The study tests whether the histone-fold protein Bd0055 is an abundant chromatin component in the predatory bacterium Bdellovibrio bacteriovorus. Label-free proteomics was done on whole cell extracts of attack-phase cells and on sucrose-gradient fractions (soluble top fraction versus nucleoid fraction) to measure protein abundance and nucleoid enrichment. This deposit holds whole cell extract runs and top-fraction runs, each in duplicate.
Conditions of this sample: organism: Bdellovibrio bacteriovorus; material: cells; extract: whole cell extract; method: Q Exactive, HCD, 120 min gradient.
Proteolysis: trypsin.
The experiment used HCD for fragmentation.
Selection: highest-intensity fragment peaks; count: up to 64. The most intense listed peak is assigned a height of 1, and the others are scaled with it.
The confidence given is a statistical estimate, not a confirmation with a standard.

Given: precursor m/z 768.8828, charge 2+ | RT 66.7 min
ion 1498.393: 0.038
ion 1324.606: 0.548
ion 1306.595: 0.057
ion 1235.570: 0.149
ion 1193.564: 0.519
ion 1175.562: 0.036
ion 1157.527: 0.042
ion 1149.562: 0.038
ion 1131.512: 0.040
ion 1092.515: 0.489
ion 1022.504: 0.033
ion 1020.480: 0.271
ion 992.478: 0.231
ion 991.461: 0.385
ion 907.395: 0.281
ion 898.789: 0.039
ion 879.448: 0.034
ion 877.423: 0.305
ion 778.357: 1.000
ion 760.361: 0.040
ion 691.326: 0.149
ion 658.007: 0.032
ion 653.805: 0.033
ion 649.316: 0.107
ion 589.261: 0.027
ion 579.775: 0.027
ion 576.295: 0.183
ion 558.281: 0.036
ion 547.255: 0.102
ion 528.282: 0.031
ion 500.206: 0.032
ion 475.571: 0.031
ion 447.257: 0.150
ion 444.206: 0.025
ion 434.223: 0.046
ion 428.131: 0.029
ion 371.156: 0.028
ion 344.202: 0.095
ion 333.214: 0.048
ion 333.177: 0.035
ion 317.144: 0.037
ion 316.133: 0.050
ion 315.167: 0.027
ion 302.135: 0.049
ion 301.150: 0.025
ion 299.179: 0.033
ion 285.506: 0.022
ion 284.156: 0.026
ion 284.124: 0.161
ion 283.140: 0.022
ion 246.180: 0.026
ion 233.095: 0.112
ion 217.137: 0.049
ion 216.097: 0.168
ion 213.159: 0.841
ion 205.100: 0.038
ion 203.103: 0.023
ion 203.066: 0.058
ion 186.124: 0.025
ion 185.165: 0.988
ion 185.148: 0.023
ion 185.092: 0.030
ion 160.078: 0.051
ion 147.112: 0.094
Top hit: VIMTTNVSDENSVK 99%
Formula: C63H109N17O25S
Calculated monoisotopic mass: 1535.7501 Da
Mass error: +0.6 ppm
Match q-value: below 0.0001
Taxon: Bdellovibrio bacteriovorus
Peaks accounted for: 147.112 y1+ | 185.092 int TT-H2O | 185.165 a2+ | 203.066 int SD | 203.103 int TT | 205.100 int MT-CO | 213.159 b2+ | 216.097 int TN | 233.095 int MT | 246.180 y2+ | 283.140 int NVS-H2O | 284.124 int VSD-H2O | 301.150 int NVS | 302.135 int VSD | 315.167 int TNV | 317.144 int TTN | 333.214 y3+ | 344.202 b3+ | 447.257 y4+ | 528.282 b5-H2O+ | 558.281 y5-H2O+ | 576.295 y5+ | 653.805 y12-H2O++ | 691.326 y6+ | 760.361 precursor-NH3++ | 778.357 y7+ | 877.423 y8+ | 991.461 y9+ | 1092.515 y10+ | 1175.562 y11-H2O+ | 1193.564 y11+ | 1306.595 y12-H2O+ | 1324.606 y12+